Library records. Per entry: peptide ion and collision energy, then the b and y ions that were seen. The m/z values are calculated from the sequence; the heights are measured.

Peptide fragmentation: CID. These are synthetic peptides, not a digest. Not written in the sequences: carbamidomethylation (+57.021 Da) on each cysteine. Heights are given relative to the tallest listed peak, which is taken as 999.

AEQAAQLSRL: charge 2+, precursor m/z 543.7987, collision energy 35
201.087	40	b2
288.203	230	y2
329.146	60	b3
375.235	250	y3
400.183	110	b4
443.759	170	y8^2
471.220	160	b5
478.251	999	b9^2
488.319	200	y4
508.280	50	y9^2
599.278	130	b6
616.378	140	y5
687.415	140	y6
712.362	190	b7
758.452	120	y7
799.394	150	b8
886.510	50	y8
955.496	60	b9

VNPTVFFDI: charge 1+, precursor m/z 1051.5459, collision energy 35
394.197	120	y3
412.219	30	b4
511.287	210	b5
541.266	90	y4
640.334	130	y5
658.356	220	b6
805.424	410	b7
838.435	999	y7
920.451	430	b8
952.477	20	y8

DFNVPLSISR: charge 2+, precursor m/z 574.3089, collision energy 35
262.151	30	y2
263.103	40	b2
375.235	20	y3
377.146	180	b3
443.261	10	y8^2
462.267	20	y4
476.214	539	b4
672.404	999	y6
771.472	60	y7
885.515	90	y8
886.467	60	b8

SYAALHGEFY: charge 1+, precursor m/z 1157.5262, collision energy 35
393.177	30	b4
506.261	40	b5
643.320	420	b6
652.273	529	y5
700.341	210	b7
765.357	160	y6
829.384	769	b8
836.394	120	y7
907.431	130	y8
976.452	999	b9

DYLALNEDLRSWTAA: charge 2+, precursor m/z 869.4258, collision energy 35
262.140	40	y3
279.098	20	b2
392.182	50	b3
448.219	40	y4
463.219	70	b4
535.251	70	y5
576.303	90	b5
602.304	50	b10^2
638.320	20	y11^2
645.820	70	b11^2
673.839	20	y12^2
690.346	30	b6
691.352	210	y6
730.381	190	y13^2
738.859	110	b12^2
789.383	999	b13^2
804.436	60	y7
811.912	40	y14^2
819.388	60	b7
824.902	460	b14^2
919.463	70	y8
934.415	40	b8
1047.499	130	b9
1048.506	110	y9
1162.549	170	y10
1203.600	410	b10
1275.633	70	y11
1290.632	170	b11
1346.670	50	y12
1459.754	10	y13
1476.712	340	b12
1577.759	10	b13

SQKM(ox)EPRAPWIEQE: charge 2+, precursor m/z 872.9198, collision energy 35
276.119	37	y2
344.193	19	b3
405.162	37	y3
472.735	19	b8^2
491.228	37	b4
514.762	19	y8^2
518.246	55	y4
563.288	37	y9^2
614.301	37	b10^2
620.271	166	b5
627.809	37	y10^2
670.843	166	b11^2
701.327	37	y11^2
704.325	55	y5
717.324	55	b6
735.364	204	b12^2
765.375	259	y12^2
799.393	999	b13^2
801.378	240	y6
829.404	111	y13^2
944.462	240	b8
1028.516	37	y8
1041.515	37	b9
1125.569	629	y9
1227.594	111	b10
1254.611	185	y10
1340.678	259	b11
1401.647	130	y11
1469.721	148	b12
1529.742	19	y12

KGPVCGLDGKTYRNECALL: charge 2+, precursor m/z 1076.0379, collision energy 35
382.245	20	b4
542.276	30	b5
599.297	10	b6
712.381	40	b7
716.872	20	b13^2
773.893	40	b14^2
827.408	679	b8
838.415	140	b15^2
875.440	80	y7
884.429	30	b9
885.419	50	y15^2
918.430	110	b16^2
953.949	220	b17^2
983.480	220	y17^2
1010.491	759	b18^2
1012.524	749	b10
1038.504	100	y8
1139.551	150	y9
1267.646	40	y10
1276.635	30	b12
1324.668	999	y11
1432.737	30	b13
1439.695	120	y12
1552.779	30	y13
1609.800	100	y14
1675.822	10	b15
1769.831	60	y15

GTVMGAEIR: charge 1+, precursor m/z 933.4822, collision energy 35
288.203	999	y2
389.185	150	b4
417.246	30	y3
446.207	120	b5
488.283	100	y4
517.244	130	b6
545.304	250	y5
646.286	609	b7
676.345	230	y6
759.371	280	b8
775.413	220	y7
876.461	120	y8

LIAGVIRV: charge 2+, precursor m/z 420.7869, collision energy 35
227.175	390	b2
274.187	30	y2
298.213	80	b3
307.703	20	y6^2
355.234	20	b4
362.247	150	b7^2
364.245	10	y7^2
387.271	150	y3
454.302	110	b5
486.340	30	y4
543.361	140	y5
567.386	20	b6
614.398	999	y6
723.488	40	b7
727.482	10	y7